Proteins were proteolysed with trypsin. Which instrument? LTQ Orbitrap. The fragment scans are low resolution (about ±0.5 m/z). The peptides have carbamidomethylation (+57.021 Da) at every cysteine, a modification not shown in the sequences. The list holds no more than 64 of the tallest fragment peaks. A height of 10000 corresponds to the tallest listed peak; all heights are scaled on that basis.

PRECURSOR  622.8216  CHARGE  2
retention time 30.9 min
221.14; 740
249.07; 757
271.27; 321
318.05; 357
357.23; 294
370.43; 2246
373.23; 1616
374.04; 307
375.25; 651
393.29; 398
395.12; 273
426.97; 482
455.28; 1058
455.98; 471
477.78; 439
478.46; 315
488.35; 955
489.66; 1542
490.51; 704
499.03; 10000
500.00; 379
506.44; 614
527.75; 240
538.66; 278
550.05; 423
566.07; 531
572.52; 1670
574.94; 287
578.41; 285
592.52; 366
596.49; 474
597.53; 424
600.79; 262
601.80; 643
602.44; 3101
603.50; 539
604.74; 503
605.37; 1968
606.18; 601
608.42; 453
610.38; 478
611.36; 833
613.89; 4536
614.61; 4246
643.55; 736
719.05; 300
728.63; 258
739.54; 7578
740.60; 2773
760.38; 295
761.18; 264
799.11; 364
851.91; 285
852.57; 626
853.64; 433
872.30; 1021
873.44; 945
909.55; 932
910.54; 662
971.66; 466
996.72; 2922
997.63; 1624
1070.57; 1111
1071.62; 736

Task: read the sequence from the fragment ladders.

The precursor sits at m/z 622.8216 with charge 2+, so the neutral mass is 1243.629 Da.

Start at 19.018 (water plus a proton) and follow the y series from the C-terminus:
y(n) 373.23: +354.21 = a gap that this step does not resolve
y(n) 488.35: +115.12 = D
y(n) 602.44: +114.09 = N
y(n) 739.54: +137.10 = H
y(n) 852.57: +113.03 = L/I
y(n) 909.55: +56.98 = G
y(n) 996.72: +87.17 = S
From: last y ion; to: whole peptide (MH+); difference: 247.92 = a mass that would fit F + T, or M(+15.99) + T

Here is the b series, read from the N-terminus and starting from a proton (1.007):
b2 249.07: +248.06 = a mass that would fit F + T, or M(+15.99) + T
b4 393.29: +144.22 = a mass that would fit G + S
b5 506.44: +113.15 = L/I
b6 643.55: +137.11 = H
b8 872.30: +228.75 = a mass that would fit D + N, or K/Q + T
b9 971.66: +99.36 = V
b10 1070.57: +98.91 = V
MH+ - H2O - last b ion: 156.06 = R

From these steps alone: [gap 248.06]SGLHNDVVR. Read L as L or I.

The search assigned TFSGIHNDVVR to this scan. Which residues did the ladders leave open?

248.06 Da is TF, whose residues add up to 248.116.
The peptide's calculated mass is 1243.631 Da.

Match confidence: firm
What each peak is: 221.14 is a2 | 249.07 is b2 | 370.43 is y6(2+) or b7-18(2+) | 373.23 is y3 | 374.04 is y3 13C | 375.25 is b4-18 | 393.29 is b4 | 455.28 is y8(2+) | 488.35 is y4 | 499.03 is y9(2+) | 506.44 is b5 | 572.52 is y10(2+) | 602.44 is y5 | 603.50 is y5 13C | 613.89 is p-18(2+) | 643.55 is b6 | 739.54 is y6 | 740.60 is y6 13C | 852.57 is y7 | 853.64 is y7 13C | 872.30 is b8 | 909.55 is y8 | 910.54 is y8 13C | 971.66 is b9 | 996.72 is y9 | 997.63 is y9 13C | 1070.57 is b10 | 1071.62 is b10 13C